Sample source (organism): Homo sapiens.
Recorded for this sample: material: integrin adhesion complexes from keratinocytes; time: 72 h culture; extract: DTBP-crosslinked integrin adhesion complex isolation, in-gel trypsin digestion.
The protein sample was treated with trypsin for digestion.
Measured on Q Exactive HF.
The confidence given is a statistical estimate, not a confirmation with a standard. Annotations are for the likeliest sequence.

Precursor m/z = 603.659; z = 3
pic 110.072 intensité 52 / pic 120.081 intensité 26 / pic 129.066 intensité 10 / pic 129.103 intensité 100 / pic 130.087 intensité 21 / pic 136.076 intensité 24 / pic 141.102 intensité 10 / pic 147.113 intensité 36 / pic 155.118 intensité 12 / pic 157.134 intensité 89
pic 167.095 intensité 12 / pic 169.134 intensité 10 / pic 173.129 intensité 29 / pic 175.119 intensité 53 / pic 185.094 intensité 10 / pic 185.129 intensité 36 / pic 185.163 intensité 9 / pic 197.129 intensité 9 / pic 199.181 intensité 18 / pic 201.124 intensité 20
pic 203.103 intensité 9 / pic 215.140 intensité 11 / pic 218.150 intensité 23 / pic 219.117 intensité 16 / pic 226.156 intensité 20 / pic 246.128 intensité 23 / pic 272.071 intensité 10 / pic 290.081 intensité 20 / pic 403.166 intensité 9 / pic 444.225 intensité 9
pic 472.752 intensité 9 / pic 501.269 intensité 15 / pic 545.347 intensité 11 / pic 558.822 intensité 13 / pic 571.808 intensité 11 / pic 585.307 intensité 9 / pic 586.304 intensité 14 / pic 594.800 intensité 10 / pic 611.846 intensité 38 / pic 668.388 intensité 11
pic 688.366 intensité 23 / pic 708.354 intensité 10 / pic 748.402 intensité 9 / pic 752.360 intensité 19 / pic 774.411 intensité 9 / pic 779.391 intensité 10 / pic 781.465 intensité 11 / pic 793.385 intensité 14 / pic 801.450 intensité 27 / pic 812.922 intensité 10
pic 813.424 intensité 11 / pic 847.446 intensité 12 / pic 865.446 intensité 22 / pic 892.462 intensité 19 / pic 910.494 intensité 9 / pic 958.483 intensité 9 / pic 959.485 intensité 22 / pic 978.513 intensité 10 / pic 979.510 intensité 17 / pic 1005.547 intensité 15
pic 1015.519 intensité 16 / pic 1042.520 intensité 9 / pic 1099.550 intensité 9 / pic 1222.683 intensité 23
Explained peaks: 147.113 y1; 218.150 y2; 781.465 y7; 910.494 y8; 1222.683 y11; 611.846 y11++; 668.388 y12++; 748.402 y13++; 812.922 y14++; 185.129 b2; 129.103 y1-H2O; 130.087 y1-NH3; 201.124 y2-NH3; 157.134 a2; 403.166 int. LEC(cam); 110.072 imm(H); 813.424 y14++ isotope
ID: ALEC(cam)LPSKEHVDVIAK
Reliability: secure
Modified residues: carbamidomethylation on C4; Formula: C79H133N21O25S; Calculated monoisotopic mass: 1807.9502 Da; Backbone bonds with an ion: 8 of 15; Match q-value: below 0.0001; Protein: Protein RRP5 homolog (PDCD11, Q14690); Position in protein: 1751-1766; Measured neutral mass: 1807.955 Da; Stretches of unproven order: A1-L2, P6-K8, H10-I14